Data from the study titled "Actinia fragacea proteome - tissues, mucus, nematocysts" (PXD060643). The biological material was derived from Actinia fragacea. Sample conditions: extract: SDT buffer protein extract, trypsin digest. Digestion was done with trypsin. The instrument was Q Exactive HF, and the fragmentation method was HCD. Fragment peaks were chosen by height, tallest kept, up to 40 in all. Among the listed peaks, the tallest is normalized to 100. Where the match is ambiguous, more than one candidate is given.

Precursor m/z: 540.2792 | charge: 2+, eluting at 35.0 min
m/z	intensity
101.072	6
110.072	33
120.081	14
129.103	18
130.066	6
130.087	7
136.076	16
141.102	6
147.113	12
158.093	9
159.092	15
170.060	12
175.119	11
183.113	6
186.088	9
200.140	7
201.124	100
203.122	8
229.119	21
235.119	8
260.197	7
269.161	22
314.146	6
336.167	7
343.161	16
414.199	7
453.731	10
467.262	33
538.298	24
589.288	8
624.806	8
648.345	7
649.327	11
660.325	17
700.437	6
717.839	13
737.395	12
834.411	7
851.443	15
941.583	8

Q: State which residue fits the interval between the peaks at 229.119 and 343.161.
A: Here the gap is 114.042, a match for asparagine (N) with its residue mass of 114.043.

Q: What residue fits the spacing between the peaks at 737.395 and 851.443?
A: Here the gap is 114.048, a match for asparagine (N) with its residue mass of 114.043.

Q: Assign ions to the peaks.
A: 269.161 is y2 +HL; 467.262 is y4 +PT; 538.298 is y5 +A; 737.395 is y7 +AQ; 851.443 is y8 +N; 229.119 is b2 +DI; 343.161 is b3 +N; 414.199 is b4 +A; 648.345 is y6-H2O; 649.327 is y6-NH3; 834.411 is y8-NH3; 201.124 is a2; 158.093 is internal NA-CO; 186.088 is internal NA; 314.146 is internal NAQ; 336.167 is internal PTH; 101.072 is imm(Q); 110.072 is imm(H)

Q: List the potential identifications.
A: {"DINAQAPTHL": "almost certain"}